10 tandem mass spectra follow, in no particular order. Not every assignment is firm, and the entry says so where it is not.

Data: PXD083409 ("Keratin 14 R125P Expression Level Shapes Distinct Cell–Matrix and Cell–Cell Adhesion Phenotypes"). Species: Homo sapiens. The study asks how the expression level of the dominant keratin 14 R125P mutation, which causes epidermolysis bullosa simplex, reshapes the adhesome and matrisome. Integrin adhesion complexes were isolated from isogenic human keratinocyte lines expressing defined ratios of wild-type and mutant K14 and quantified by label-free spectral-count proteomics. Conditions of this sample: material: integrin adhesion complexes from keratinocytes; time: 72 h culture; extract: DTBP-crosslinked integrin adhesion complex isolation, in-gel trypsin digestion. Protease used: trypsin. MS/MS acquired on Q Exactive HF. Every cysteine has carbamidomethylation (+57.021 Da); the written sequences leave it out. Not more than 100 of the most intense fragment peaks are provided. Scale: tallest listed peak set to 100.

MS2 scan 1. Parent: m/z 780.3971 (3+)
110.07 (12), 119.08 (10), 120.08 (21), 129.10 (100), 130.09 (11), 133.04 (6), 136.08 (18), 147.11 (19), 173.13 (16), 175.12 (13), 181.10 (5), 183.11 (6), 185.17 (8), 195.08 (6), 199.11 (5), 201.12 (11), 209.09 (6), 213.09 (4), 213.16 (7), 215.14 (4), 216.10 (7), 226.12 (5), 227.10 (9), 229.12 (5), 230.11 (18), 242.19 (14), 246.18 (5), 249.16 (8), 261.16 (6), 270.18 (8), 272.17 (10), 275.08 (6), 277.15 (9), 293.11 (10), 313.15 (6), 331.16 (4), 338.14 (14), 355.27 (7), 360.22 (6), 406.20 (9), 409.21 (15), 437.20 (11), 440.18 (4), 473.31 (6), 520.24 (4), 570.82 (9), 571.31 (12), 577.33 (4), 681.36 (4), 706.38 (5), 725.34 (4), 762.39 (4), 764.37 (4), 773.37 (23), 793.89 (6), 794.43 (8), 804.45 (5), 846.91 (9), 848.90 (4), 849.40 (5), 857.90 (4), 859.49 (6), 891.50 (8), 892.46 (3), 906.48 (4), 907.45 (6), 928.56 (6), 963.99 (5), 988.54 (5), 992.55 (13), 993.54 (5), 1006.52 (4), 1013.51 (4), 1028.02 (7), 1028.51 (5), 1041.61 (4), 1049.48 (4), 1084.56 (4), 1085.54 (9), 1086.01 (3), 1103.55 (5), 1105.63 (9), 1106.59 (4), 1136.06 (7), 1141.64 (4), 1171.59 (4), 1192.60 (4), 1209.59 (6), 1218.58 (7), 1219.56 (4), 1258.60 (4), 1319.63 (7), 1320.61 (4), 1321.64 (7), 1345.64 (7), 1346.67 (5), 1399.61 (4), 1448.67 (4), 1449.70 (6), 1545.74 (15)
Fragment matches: y1 +K 147.11, y2 +V 246.18, y7 859.49, y8 +E 988.54, y9 +D 1103.55, y10 +D 1218.58, y11 +T 1319.63, y12 +E 1448.67, y13 +P 1545.74, y13 2+ 773.37, y14 2+ +F 846.91, y17 2+ +IYE 1049.48, b2 +IK 242.19, b3 +I 355.27, b6 +YEF 794.43, b7 +P 891.50, y1-H2O 129.10, y1-NH3 130.09, y9-H2O 1085.54, y13-H2O 2+ 764.37, internal IYE 406.20, imm F 120.08, imm Y 136.08
Possible sequences:
1. IKIYEFPETDDEEENKLVK [confident]

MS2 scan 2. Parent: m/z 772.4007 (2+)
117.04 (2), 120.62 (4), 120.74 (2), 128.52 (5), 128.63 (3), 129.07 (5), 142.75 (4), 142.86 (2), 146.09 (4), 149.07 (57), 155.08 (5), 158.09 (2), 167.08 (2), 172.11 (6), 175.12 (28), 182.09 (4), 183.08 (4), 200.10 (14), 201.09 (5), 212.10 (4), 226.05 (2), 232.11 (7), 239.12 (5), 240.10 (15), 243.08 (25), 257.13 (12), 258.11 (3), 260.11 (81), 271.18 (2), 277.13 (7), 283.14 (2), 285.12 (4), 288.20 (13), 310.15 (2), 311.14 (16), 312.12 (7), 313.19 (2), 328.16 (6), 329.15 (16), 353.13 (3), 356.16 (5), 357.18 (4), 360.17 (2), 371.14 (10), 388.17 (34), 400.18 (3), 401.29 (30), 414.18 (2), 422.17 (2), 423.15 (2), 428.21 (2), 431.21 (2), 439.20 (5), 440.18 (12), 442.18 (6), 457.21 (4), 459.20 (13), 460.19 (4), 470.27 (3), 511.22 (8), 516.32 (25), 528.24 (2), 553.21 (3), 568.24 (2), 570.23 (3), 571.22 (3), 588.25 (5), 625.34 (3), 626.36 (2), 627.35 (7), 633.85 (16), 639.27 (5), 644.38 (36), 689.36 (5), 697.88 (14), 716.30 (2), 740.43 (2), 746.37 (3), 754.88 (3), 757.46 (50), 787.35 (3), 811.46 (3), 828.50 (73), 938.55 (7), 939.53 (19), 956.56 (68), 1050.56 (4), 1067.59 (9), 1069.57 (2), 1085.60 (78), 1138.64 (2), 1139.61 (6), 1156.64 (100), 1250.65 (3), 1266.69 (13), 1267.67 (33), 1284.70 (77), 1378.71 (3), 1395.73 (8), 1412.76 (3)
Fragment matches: y1 +R 175.12, y2 +L 288.20, y3 +I 401.29, y4 +D 516.32, y5 +Q 644.38, y6 +L 757.46, y7 +A 828.50, y8 +Q 956.56, y9 +E 1085.60, y10 +A 1156.64, y11 +Q 1284.70, y12 +Q 1412.76, b2 +MQ 260.11, b3 +Q 388.17, b4 +A 459.20, b5 +E 588.25, b6 +Q 716.30, b7 +A 787.35, y1-NH3 158.09, y2-NH3 271.18, y5-NH3 627.35, y6-NH3 740.43, y7-NH3 811.46, y8-H2O 938.55, y8-NH3 939.53, y8-NH3 2+ 470.27, y9-H2O 1067.59, y10-NH3 1139.61, y11-H2O 1266.69, y11-NH3 1267.67, y11-H2O 2+ 633.85, y12-NH3 1395.73, y12-H2O 2+ 697.88, b2-NH3 243.08, b3-NH3 371.14, b4-NH3 442.18, b5-NH3 571.22, a2 232.11, a3 360.17, a4 431.21, internal QA-CO 172.11, internal AE-H2O 183.08, internal QA 200.10, internal AE 201.09, internal QQ 257.13, internal QAE-H2O 311.14, internal QAL 313.19, internal QQA 328.16, internal QAE 329.15, internal LQD 357.18, internal AEQA 400.18, internal ALQD 428.21, internal QQAE 457.21
Possible sequences:
1. MQQAEQALQDILR [confident]

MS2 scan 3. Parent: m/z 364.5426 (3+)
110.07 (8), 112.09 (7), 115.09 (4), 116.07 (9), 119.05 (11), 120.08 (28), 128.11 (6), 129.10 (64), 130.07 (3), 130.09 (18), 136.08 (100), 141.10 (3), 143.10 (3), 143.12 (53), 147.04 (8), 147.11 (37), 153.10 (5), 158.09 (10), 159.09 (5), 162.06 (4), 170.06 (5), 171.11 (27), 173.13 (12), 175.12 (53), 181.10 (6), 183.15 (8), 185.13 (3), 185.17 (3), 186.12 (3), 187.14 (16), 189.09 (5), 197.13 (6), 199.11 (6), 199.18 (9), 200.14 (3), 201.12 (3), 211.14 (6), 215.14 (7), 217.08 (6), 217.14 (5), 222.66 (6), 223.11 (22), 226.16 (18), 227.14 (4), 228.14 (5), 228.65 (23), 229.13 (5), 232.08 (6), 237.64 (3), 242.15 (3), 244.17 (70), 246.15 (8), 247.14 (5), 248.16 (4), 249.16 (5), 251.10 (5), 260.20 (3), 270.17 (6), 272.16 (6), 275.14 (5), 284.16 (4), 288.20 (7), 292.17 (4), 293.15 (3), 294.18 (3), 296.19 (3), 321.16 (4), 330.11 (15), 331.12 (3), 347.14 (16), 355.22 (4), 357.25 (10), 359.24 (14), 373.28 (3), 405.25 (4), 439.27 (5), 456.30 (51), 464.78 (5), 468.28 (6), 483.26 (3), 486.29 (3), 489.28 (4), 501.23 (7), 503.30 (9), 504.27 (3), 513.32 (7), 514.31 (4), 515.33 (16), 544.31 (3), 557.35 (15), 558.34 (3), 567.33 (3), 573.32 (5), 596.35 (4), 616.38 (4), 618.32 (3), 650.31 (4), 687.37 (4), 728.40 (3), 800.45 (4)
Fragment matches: y1 +K 147.11, y2 +P 244.17, y3 +L 357.25, y4 +E 486.29, y5 +S 573.32, y6 +N 687.37, y7 +L 800.45, y8 2+ +K 464.78, b2 +YK 292.17, b3 +L 405.25, y1-H2O 129.10, y1-NH3 130.09, y2-H2O 226.16, y2-NH3 227.14, y4-H2O 468.28, b2-NH3 275.14, imm Y 136.08
Possible sequences:
1. YKLNSELPK [confident]

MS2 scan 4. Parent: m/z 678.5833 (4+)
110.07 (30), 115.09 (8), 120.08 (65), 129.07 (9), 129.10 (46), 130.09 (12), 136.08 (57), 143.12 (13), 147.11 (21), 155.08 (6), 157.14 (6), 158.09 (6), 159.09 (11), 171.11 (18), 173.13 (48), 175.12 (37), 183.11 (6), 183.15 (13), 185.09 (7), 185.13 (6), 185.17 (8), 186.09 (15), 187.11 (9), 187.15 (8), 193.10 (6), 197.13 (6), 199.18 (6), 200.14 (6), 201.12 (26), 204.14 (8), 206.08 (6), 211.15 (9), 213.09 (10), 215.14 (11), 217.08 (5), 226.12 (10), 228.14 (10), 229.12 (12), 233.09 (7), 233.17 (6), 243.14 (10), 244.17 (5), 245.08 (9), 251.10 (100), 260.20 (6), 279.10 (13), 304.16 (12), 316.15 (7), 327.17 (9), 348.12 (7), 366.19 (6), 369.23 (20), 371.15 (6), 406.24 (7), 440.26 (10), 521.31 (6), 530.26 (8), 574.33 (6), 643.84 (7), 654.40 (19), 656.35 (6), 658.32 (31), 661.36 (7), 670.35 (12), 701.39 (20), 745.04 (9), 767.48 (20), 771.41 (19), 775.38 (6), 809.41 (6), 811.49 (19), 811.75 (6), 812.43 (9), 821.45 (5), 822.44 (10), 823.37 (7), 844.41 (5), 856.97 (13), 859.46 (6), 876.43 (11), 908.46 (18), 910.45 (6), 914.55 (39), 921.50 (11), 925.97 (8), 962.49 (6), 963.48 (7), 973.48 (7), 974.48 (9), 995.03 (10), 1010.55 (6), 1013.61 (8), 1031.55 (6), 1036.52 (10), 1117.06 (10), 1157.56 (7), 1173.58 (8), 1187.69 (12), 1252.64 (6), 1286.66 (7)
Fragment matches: y1 +R 175.12, y2 +E 304.16, y4 +PE 530.26, y6 +GA 658.32, y7 +L 771.41, y8 +H 908.46, y9 +Q 1036.52, y10 +H 1173.58, y11 +L 1286.66, y11 2+ 643.84, y14 2+ +NKI 821.45, y15 2+ +A 856.97, y16 2+ +E 921.50, y17 2+ +F 995.03, y19 2+ +DE 1117.06, y19 3+ 745.04, y21 3+ +SL 811.75, b2 +DY 279.10, y1-NH3 158.09, b3-H2O 348.12, a2 251.10, internal GAP 226.12, internal SLD 316.15, imm H 110.07, imm F 120.08, imm Y 136.08
Possible sequences:
1. DYSLDEFEANKILHQHLGAPEER [confident]

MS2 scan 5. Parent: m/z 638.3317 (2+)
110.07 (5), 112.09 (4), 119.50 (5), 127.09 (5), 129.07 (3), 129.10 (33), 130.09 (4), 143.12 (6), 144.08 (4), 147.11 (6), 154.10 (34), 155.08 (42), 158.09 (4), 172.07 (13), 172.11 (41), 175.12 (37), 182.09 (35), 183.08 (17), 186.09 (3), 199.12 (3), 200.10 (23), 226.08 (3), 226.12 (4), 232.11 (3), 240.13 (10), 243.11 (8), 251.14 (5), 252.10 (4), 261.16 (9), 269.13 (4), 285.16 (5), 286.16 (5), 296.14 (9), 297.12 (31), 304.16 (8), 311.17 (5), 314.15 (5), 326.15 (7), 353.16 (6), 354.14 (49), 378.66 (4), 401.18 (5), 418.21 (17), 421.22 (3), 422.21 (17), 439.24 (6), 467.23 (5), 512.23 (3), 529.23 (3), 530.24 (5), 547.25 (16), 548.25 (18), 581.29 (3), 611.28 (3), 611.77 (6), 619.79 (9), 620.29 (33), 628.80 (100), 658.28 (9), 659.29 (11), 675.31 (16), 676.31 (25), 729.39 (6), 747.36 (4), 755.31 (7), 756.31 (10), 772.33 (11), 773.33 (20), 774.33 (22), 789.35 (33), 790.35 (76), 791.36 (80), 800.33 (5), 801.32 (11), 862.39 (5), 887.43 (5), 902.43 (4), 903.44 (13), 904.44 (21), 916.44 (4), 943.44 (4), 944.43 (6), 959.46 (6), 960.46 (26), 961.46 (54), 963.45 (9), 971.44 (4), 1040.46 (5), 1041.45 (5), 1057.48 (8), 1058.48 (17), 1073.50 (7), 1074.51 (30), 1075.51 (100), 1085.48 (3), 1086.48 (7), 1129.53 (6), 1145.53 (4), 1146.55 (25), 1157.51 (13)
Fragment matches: y1 +K 147.11, y2 +N 261.16, y7 747.36, y8 +D 862.39, y9 +T 963.45, b9 916.44, b11 +VN 1129.53, y1-H2O 129.10, y1-NH3 130.09, y6-NH3 659.29
Possible sequences:
1. KALTDADNSVNK [fairly confident]

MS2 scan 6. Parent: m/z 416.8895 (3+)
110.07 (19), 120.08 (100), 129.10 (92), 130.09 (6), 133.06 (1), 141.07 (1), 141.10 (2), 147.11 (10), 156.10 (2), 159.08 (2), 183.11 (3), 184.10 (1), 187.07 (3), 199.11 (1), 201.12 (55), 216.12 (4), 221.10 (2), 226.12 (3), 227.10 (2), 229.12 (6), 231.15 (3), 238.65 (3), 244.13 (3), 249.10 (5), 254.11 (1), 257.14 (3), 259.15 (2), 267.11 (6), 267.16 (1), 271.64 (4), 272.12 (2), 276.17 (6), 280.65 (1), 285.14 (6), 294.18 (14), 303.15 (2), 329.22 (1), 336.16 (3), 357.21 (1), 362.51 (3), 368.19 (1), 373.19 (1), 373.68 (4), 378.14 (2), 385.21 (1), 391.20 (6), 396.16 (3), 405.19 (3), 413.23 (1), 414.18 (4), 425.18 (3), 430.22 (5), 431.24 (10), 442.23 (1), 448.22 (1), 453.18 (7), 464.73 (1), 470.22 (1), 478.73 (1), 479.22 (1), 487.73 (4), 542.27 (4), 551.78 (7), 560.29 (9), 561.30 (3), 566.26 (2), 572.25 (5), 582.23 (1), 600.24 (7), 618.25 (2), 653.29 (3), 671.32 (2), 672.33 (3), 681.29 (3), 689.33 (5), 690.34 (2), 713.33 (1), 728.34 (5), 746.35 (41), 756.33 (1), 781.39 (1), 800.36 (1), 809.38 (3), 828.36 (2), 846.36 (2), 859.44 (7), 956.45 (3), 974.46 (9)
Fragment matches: y1 +K 147.11, b9 2+ 551.78, y1-H2O 129.10, y1-NH3 130.09, y2-H2O 244.13, y3-H2O 357.21
Possible sequences:
1. KEM[Oxidation]EQLVLDK [tentative]

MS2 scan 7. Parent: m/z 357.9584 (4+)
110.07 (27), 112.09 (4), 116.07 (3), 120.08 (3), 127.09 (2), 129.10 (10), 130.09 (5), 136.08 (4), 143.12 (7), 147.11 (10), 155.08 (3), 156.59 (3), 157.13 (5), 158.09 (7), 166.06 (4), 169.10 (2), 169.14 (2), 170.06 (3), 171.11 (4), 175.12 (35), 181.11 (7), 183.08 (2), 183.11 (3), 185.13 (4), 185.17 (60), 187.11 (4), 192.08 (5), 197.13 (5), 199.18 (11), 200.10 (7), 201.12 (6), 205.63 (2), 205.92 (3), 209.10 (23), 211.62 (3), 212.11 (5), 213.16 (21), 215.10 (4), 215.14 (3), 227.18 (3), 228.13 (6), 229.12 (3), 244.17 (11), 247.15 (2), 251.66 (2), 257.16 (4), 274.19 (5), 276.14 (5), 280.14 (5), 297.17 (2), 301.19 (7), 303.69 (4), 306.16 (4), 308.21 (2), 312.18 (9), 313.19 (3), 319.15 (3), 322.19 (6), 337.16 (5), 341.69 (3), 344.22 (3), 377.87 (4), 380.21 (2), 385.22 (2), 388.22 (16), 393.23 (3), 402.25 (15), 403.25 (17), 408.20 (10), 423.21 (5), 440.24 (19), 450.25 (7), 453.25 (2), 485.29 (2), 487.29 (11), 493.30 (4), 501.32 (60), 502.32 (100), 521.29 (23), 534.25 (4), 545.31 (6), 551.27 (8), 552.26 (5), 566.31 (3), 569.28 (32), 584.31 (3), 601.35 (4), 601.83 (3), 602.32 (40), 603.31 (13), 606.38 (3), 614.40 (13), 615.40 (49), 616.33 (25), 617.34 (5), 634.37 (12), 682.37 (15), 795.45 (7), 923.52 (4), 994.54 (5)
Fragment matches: y1 +R 175.12, y2 +H 312.18, y2 2+ 156.59, y3 +Q 440.24, y4 +E 569.28, y5 +L 682.37, y5 2+ 341.69, y6 +L 795.45, y7 +Q 923.52, y8 +A 994.54, y9 2+ +H 566.31, y9 3+ 377.87, y10 2+ +A 601.83, b2 +II 227.18, b6 634.37, y1-NH3 158.09, y3-NH3 423.21, y3-NH3 2+ 212.11, y4-H2O 551.27, y4-NH3 552.26, y4-H2O 2+ 276.14, y7-H2O 2+ 453.25, b6-NH3 617.34, a2 199.18, a6 606.38, internal AHA 280.14, internal AQL 313.19, internal IAH 322.19, internal HAQ 337.16, internal IAHA 393.23, internal AHAQ 408.20, internal HAQL 450.25, imm H 110.07, imm R-NH3 112.09
Possible sequences:
1. IIAHAQLLEQHR [confident]

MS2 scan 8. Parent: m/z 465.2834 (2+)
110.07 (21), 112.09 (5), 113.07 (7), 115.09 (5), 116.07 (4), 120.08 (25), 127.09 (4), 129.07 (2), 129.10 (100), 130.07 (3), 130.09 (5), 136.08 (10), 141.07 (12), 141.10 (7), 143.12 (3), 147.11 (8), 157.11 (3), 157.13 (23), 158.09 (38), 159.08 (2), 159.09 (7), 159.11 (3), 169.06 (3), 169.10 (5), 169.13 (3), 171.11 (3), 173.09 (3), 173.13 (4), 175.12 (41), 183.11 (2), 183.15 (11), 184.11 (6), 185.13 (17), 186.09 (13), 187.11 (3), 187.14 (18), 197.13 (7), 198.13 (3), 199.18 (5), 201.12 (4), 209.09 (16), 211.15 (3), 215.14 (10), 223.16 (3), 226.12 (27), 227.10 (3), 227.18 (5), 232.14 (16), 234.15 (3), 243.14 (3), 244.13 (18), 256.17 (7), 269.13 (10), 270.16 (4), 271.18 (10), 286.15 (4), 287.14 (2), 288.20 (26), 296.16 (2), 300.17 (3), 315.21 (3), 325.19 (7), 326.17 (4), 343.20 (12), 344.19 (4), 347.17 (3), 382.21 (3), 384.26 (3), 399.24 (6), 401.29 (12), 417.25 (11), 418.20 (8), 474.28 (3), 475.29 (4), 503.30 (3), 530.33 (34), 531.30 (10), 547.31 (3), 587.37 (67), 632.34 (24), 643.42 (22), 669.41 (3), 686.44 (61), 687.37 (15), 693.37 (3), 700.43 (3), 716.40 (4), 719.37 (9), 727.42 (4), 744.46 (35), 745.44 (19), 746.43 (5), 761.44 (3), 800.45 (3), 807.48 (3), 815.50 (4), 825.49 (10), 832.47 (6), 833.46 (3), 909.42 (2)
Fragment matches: y1 +R 175.12, y2 +L 288.20, y3 +L 401.29, y4 +W 587.37, y5 +V 686.44, b2 +DK 244.13, b3 +V 343.20, y1-H2O 157.11, y1-NH3 158.09, y2-NH3 271.18, y3-NH3 384.26, y5-NH3 669.41, b2-H2O 226.12, b2-NH3 227.10, b3-H2O 325.19, b3-NH3 326.17, a3 315.21, imm R-NH3 112.09, imm W 159.09
Possible sequences:
1. DKVWLLR [confident]

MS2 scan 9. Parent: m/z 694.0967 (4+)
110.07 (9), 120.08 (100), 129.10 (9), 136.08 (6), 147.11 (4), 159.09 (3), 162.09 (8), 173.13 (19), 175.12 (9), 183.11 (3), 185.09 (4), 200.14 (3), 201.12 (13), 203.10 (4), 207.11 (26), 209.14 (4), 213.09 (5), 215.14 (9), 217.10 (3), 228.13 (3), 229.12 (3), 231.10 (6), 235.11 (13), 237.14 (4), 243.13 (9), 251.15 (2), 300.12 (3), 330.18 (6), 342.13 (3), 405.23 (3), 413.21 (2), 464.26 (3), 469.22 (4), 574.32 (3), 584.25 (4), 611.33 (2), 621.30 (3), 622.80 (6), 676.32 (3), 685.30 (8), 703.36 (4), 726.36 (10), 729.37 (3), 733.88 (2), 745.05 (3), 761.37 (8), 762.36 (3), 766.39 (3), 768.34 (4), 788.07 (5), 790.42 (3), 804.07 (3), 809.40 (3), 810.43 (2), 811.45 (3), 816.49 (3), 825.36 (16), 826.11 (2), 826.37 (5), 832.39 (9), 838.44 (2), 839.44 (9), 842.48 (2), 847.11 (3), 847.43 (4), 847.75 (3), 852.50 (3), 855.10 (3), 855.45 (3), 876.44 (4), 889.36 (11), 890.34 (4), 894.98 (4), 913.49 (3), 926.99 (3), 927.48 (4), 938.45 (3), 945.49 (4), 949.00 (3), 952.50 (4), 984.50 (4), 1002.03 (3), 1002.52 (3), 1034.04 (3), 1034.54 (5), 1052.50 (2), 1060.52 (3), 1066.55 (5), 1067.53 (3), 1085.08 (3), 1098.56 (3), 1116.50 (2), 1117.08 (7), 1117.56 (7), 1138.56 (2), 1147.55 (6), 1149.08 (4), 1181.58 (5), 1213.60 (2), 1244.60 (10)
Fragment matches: y1 +R 175.12, y3 +M[Oxidation]F 469.22, y4 +D 584.25, y5 +T 685.30, y7 +GM[Oxidation] 889.36, y9 +NL 1116.50, y15 2+ 926.99, y16 2+ +D 984.50, y17 2+ +V 1034.04, y18 2+ +E 1098.56, y19 2+ +T 1149.08, y19 3+ 766.39, y20 2+ +E 1213.60, y20 3+ 809.40, y21 3+ +L 847.11, b2 +FS 235.11, y3-CH4SO 405.23, y5-CH4SO 621.30, y6-CH4SO 768.34, y7-CH4SO 825.36, y8-CH4SO 938.45, y9-CH4SO 1052.50, y15-CH4SO 2+ 894.98, y16-CH4SO 2+ 952.50, y17-CH4SO 2+ 1002.03, y18-CH4SO 2+ 1066.55, y19-CH4SO 2+ 1117.08, b2-H2O 217.10, b3-H2O 330.18, a2 207.11, imm F 120.08, y15 2+ isotope 927.48, y17 2+ isotope 1034.54
Possible sequences:
1. FSLETEVDLRKPLENLGM[Oxidation]TDM[Oxidation]FR [confident]

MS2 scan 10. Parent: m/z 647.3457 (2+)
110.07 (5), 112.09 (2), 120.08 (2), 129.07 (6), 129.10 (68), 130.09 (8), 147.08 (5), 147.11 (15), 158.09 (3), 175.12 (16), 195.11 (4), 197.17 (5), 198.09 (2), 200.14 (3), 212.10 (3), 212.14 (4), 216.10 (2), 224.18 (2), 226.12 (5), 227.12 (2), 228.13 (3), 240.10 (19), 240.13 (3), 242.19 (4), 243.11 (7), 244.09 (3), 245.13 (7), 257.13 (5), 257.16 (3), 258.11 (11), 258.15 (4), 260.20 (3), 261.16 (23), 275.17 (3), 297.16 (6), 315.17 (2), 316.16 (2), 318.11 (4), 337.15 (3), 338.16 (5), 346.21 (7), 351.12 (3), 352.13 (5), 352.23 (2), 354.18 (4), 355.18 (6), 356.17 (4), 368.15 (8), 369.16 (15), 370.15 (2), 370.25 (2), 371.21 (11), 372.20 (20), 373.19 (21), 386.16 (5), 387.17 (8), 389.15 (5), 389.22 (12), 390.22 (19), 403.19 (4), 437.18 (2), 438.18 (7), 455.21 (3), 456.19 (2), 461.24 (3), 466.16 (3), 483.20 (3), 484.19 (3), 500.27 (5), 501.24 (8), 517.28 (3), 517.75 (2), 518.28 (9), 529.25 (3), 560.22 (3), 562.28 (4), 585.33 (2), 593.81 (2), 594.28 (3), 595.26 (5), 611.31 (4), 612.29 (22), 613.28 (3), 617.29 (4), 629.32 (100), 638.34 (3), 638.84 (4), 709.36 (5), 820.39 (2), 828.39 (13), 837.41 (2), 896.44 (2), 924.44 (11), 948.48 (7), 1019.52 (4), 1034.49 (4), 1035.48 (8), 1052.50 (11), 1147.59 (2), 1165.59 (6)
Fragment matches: y1 +K 147.11, y2 +Q 275.17, y3 +A 346.21, y4 +D 461.24, y5 +T 562.28, y6 +F 709.36, y6 2+ 355.18, y7 +Q 837.41, y8 +S 924.44, y9 +Q 1052.50, y10 +I 1165.59, b2 +KI 242.19, b3 +Q 370.25, b5 +SQ 585.33, b8 +FTD 948.48, b9 +A 1019.52, b10 +Q 1147.59, y1-H2O 129.10, y1-NH3 130.09, y2-H2O 257.16, y2-NH3 258.15, y7-NH3 820.39, y9-H2O 1034.49, y9-NH3 1035.48, y9-H2O 2+ 517.75, b2-H2O 224.18, b3-H2O 352.23, precursor-H2O 2+ 638.34, imm F 120.08, precursor-H2O 2+ isotope 638.84
Possible sequences:
1. KIQSQFTDAQK [confident]